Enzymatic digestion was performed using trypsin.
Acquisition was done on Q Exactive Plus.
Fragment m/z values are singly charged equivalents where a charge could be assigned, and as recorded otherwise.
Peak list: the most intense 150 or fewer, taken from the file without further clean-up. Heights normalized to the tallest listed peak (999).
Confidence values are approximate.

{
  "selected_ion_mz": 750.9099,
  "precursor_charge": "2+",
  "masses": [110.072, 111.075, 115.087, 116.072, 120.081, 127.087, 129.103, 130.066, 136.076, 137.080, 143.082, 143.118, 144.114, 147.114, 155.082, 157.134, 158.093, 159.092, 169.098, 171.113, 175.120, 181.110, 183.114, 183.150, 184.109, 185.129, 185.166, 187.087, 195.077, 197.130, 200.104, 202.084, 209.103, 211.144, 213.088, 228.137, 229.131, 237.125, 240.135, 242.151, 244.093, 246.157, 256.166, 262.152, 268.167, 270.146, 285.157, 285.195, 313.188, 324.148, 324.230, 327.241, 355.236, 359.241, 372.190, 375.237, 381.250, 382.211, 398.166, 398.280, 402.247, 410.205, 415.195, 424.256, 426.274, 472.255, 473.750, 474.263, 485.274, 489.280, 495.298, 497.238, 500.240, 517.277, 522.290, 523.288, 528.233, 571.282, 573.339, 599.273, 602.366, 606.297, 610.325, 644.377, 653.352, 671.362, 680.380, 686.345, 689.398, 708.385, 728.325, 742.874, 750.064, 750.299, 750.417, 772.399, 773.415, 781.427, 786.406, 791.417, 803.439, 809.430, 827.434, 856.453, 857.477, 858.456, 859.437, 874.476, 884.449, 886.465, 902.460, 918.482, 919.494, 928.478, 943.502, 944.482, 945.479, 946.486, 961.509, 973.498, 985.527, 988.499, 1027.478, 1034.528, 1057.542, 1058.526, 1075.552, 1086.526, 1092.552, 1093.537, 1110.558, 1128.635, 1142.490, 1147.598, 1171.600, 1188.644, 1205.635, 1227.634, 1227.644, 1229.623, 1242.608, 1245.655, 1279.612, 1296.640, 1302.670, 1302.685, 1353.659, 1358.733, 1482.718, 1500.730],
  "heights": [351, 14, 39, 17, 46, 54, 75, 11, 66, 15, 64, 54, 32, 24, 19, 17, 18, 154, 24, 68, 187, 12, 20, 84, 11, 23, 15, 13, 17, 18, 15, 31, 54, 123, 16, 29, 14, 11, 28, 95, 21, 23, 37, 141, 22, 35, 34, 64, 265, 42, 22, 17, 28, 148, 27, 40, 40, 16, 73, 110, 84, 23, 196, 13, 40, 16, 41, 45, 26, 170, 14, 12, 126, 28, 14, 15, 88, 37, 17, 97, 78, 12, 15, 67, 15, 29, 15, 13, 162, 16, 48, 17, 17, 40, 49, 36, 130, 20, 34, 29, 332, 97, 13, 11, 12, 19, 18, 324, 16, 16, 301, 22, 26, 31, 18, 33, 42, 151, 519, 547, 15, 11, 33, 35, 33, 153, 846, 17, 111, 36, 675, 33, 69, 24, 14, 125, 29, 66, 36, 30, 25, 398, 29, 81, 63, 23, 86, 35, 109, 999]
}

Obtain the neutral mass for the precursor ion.
Using (m/z − 1.00728) × 2, the mass is 1499.805 Da.

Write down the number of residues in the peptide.
The peptide has 15 residues.

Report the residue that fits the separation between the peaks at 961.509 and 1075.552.
Gap of 114.043 observed, consistent with residue mass 114.043 for asparagine (N).

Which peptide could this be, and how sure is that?
AALGLNSANSINISR (99%)

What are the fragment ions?
| m/z | ion |
|---|---|
| 115.09 | a(2) |
| 143.08 | b(2) |
| 158.09 | y(1)-NH3 |
| 175.12 | y(1) |
| 242.15 | ALG internal |
| 256.17 | b(3) |
| 262.15 | y(2) |
| 285.16 | GLN internal |
| 285.20 | a(4) |
| 313.19 | b(4) |
| 355.24 | ALGL internal |
| 372.19 | GLNS internal |
| 375.24 | y(3) |
| 398.28 | a(5) |
| 426.27 | b(5) |
| 472.26 | y(4)-NH3 |
| 489.28 | y(4) |
| 523.29 | b(6)-NH3 |
| 602.37 | y(5) |
| 610.33 | b(7)-NH3 |
| 671.36 | y(13)-NH3^2 |
| 680.38 | b(8)-H2O |
| 689.40 | y(6) |
| 786.41 | y(7)-NH3 |
| 803.44 | y(7) |
| 874.48 | y(8) |
| 943.50 | y(9)-H2O |
| 944.48 | y(9)-NH3 |
| 961.51 | y(9) |
| 1057.54 | y(10)-H2O |
| 1058.53 | y(10)-NH3 |
| 1075.55 | y(10) |
| 1171.60 | y(11)-NH3 |
| 1188.64 | y(11) |
| 1227.64 | y(12)-H2O |
| 1245.66 | y(12) |
| 1358.73 | y(13) |

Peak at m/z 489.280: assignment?
m/z 489.280, ion y(4), the last 4 residues (NISR), charge 1+.

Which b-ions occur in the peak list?
b2, b3, b4 and b5.

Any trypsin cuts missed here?
None.